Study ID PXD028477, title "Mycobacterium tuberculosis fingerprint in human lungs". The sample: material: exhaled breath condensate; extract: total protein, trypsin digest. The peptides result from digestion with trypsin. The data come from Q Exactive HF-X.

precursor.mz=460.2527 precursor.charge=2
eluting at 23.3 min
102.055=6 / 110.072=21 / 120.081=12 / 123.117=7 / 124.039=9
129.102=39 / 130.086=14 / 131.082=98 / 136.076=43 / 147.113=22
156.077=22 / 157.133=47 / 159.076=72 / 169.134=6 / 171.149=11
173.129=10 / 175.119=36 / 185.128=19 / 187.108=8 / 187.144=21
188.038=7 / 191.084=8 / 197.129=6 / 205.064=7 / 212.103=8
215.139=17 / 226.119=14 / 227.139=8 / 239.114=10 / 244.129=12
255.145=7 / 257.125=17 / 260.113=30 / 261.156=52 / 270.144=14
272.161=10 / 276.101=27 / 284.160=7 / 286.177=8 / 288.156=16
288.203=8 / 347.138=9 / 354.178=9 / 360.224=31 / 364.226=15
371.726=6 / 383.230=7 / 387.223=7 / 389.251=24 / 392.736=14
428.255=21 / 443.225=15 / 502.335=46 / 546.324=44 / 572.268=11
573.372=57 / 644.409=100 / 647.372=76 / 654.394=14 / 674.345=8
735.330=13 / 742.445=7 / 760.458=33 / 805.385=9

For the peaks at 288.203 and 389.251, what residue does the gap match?
The step is 101.048; threonine (T) has residue mass 101.048 and matches it.

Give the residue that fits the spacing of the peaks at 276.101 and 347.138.
The gap amounts to 71.037; the matching residue is alanine (A) at residue mass 71.037.

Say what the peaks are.
y(1) +R = 175.12 | y(2) +L = 288.20 | y(3) +T = 389.25 | y(4) +I = 502.34 | y(5) +A = 573.37 | y(6) +A = 644.41 | b(3) +AGM[Oxidation] = 276.10 | b(4) +A = 347.14 | y(7)-H2O^2 = 387.22 | b(3)-CH4SO = 212.10 | b(5)-CH4SO = 354.18 | precursor-CH4SO^2 = 428.26 | int. AIT = 286.18

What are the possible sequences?
AGM[Oxidation]AAITLR, probability 0.90

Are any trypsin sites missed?
No missed cleavages.